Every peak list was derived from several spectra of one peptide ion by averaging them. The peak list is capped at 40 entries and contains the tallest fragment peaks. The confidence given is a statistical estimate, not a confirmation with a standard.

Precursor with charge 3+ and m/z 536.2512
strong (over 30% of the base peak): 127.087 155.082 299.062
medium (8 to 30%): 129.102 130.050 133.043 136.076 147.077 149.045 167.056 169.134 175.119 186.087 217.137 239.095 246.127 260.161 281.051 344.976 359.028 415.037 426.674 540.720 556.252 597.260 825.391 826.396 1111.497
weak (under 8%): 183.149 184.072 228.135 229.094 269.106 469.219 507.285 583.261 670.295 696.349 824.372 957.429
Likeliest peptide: GPLNNPADRDHC[Carbamidomethyl]IQ (0.90)
Modified residues: carbamidomethylation on C12
Elemental formula: C65H103N23O23S
Protein: 2-methylcitrate dehydratase (prpD, P77243)
Taxon: Escherichia coli
Order not shown by the fragments: G1-P2, P6-C12
Ion assignments:
ion	m/z
a2	127.087
y1-NH3	130.050
imm. C(cam)	133.043
y1	147.077
b2	155.082
y2	260.161
y9²⁺	556.252
y11²⁺	670.295
y9	1111.497

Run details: The origin of the sample is Escherichia coli. Tandem mass spectra were obtained by HCD.